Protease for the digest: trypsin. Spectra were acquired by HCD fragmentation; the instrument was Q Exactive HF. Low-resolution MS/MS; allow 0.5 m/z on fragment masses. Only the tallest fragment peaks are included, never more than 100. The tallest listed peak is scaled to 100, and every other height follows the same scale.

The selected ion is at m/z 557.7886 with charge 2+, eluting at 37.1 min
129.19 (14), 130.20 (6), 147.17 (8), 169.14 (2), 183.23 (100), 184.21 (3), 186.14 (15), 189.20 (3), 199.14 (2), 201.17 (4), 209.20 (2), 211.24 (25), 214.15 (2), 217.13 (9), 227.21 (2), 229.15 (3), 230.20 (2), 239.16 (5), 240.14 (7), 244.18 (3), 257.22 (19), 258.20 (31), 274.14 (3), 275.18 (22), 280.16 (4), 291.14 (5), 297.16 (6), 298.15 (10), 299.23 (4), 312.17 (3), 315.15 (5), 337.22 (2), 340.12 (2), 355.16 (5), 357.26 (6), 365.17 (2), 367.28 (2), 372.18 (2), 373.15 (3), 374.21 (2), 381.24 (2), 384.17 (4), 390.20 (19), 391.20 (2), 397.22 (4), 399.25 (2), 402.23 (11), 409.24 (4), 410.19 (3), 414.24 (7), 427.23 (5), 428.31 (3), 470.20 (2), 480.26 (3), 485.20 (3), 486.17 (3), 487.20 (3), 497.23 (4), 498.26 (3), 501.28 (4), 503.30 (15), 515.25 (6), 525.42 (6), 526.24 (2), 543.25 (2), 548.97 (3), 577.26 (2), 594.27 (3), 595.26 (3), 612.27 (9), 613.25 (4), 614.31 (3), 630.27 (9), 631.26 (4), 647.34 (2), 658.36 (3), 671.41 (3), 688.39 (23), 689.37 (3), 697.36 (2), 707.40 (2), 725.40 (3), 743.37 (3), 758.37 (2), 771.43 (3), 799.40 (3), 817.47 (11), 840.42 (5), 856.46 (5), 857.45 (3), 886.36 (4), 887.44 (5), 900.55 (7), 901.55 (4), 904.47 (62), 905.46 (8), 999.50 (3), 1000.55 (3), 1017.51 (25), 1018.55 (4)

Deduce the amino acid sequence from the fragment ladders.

Precursor m/z 557.7886, charge 2+, neutral mass 1113.563 Da.

y series, read from the C-terminus, beginning at water plus a proton (19.018):
y1 147.17: +128.15 = K/Q
y2 275.18: +128.01 = K/Q
y3 390.20: +115.02 = D
y4 503.30: +113.10 = L/I
y6 688.39: +185.09 = a gap that may be A + N, or G + K/Q (this step gives no order)
y7 817.47: +129.08 = E
y8 904.47: +87.00 = S
y9 1017.51: +113.04 = L/I
Taking the last y ion from MH+ leaves 97.06 = P

b fragments, read from the N-terminus, starting with one proton (1.007):
b2 211.24: +210.23 = a gap that may be L/I + P (this step gives no order)
b3 298.15: +86.91 = S
b4 427.23: +129.08 = E
b6 612.27: +185.04 = a gap that may be A + N, or G + K/Q (this step gives no order)
b7 725.40: +113.13 = L/I
b8 840.42: +115.02 = D
(MH+ - H2O) less the final b ion: 256.14 = a mass that would fit K/Q + K/Q

Combined: PLSE[gap 185.04]LD(K/Q)(K/Q). These steps give only the mass of each gap. L stands for leucine or isoleucine, which have the same mass.

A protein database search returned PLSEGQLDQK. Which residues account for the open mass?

Gap 185.04 -> GQ (185.080)
Its calculated mass is 1113.567 Da, and the precursor gives 1113.563.

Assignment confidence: confident
Peak annotations: 129.19: y1-H2O, 147.17: y1, 183.23: a2, 211.24: b2, 257.22: y2-H2O, 258.20: y2-NH3, 275.18: y2, 280.16: b3-H2O, 298.15: b3, 372.18: y3-H2O, 373.15: y3-NH3, 390.20: y3, 391.20: y3 isotope, 399.25: a4, 427.23: b4, 503.30: y4, 594.27: b6-H2O, 595.26: b6-NH3, 612.27: b6, 688.39: y6, 689.37: y6 isotope, 707.40: b7-H2O, 725.40: b7, 799.40: y7-H2O, 817.47: y7, 840.42: b8, 887.44: y8-NH3, 904.47: y8, 905.46: y8 isotope, 999.50: y9-H2O, 1017.51: y9, 1018.55: y9 isotope